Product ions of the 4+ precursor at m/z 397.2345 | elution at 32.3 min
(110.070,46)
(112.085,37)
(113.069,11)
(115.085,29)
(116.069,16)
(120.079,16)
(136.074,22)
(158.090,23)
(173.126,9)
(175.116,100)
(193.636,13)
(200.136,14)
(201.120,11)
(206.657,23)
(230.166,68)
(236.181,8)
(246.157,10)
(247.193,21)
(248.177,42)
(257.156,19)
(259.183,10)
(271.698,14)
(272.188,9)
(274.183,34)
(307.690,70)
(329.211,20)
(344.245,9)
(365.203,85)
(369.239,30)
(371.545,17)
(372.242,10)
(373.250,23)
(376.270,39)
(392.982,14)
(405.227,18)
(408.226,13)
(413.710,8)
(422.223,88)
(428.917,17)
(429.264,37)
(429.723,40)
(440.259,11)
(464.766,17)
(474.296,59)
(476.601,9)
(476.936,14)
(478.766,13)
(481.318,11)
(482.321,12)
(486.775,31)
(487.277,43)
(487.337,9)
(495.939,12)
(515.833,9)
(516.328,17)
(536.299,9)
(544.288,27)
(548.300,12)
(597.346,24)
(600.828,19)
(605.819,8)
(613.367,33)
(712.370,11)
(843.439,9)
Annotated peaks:
175.12: y1
274.18: y2
373.25: y3
474.30: y4
372.24: y6^2
429.26: y7^2
486.78: y8^2
544.29: y9^2
600.83: y10^2
193.64: b1^2
307.69: b3^2
365.20: b4^2
843.44: b5
422.22: b5^2
478.77: b6^2
371.55: b7^3
405.23: b8^3
158.09: y1-NH3
257.16: y2-NH3
613.37: y5-NH3
482.32: b2-NH3
597.35: b3-NH3
712.37: b4-NH3
413.71: b5-NH3^2
548.30: b7-NH3^2
173.13: int. TV-CO
201.12: int. TV
112.09: Imm-R-NH3
230.17: cleaved tag
Shortlist:
1. [TMT6plex]-RLDDNIRTVVR - 99%
Modified residues: a TMT 6/10/11-plex tag on the N-terminus
Formula: C64[13C]4H121N22[15N]O20
Calculated mass: 1584.9263 Da
Bond coverage: 10 of 10
Protein: Vacuolar protein sorting-associated protein 53 homolog (Vps53, Q8CCB4)
Residues: 74-84
Species: Mus musculus
Observed mass: 1584.909 Da

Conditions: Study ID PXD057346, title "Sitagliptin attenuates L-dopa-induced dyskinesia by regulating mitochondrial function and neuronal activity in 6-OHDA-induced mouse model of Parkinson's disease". Sample: Mus musculus. Sample details: run type: fraction series; material: striatum; mixed conditions: vehicle + L-dopa and sitagliptin + L-dopa; fraction: fraction 01. Digested with trypsin. Instrument = Orbitrap Exploris 240; fragmentation = HCD.